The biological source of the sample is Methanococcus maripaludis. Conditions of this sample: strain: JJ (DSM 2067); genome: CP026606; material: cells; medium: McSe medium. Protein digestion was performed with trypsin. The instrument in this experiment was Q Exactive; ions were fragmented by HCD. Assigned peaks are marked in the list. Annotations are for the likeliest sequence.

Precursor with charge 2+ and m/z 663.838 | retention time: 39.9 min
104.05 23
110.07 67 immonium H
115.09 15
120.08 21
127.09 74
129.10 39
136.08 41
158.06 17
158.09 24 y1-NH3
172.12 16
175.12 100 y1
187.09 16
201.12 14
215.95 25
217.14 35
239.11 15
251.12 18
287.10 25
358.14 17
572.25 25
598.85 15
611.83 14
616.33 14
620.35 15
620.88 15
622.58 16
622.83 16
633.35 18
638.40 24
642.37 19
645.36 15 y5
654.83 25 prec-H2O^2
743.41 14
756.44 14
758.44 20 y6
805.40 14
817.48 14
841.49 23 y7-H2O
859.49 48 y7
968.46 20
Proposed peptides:
- GDTH(cam)TIEVLER (30%)
- GD(cam)THTIEVLER (5%)
Measured neutral mass: 1325.661 Da